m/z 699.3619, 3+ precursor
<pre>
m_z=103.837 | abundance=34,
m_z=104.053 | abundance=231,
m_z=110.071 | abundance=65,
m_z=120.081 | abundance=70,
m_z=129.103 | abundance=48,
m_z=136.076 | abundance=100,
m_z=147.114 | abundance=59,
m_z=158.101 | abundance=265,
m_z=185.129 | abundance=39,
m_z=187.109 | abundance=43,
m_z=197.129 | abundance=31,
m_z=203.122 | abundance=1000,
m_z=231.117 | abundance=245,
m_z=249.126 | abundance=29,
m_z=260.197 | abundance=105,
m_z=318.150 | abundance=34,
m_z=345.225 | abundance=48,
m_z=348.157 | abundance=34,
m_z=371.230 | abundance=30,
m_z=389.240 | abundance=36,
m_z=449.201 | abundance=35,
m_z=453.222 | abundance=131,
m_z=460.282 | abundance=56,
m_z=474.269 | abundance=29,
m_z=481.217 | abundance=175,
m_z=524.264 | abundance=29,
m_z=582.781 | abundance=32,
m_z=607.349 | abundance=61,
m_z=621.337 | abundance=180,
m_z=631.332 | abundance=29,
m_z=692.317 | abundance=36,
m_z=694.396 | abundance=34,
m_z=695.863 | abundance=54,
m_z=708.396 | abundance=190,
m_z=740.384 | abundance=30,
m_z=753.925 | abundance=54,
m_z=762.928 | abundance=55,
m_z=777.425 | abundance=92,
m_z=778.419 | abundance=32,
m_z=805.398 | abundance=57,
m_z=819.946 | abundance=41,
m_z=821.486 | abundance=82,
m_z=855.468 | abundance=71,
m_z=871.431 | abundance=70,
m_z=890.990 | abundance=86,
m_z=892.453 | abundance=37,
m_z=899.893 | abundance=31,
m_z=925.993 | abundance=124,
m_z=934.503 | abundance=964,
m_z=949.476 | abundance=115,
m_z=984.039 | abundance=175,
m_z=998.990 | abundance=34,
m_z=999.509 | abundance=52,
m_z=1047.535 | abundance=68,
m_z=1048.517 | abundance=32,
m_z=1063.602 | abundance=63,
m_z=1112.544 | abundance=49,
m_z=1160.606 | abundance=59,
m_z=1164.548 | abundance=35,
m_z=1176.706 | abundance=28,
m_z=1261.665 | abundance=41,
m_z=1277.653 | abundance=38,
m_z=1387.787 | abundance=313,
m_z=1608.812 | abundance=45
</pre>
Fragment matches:
y3 +GIR: 345.225
y4 +E: 474.269
y5 +F: 621.337
y7 +GV: 777.425
y8 +D: 892.453
y9 +G: 949.476
y10 +Y: 1112.544
y18^2: 998.990
b2 +VS: 187.109
b8: 871.431
Imm-H: 110.071
Imm-F: 120.081
Imm-Y: 136.076
Rank 1: VSVYDHGLLYGDGVFEGIR
Chance of being right: 0.90
Formula: C96H142N24O29 | Theoretical neutral mass: 2095.0375 Da | Precursor error: +12.6 ppm | Explained intensity: 14% | Organism: Methanococcus maripaludis | Measured neutral mass: 2095.064 Da
Further peaks fit a co-eluting peptide: MVSAANHPNIELITFAEIK [z=3] - y1 147.114, b2 231.117, y2 260.197, b3 318.150, y3 389.240, y5 607.349, y6 708.396, y9 1063.602, b11 1164.548, y12 1387.787

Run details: Species listed for the study: Nitratidesulfovibrio vulgaris str. Hildenborough and Methanococcus maripaludis S2. Sample details: material: whole cells; medium: CCMA medium, anaerobic, 37 °C; time: stationary phase. Digestion enzyme: trypsin. Measured on Orbitrap Exploris 480 (HCD).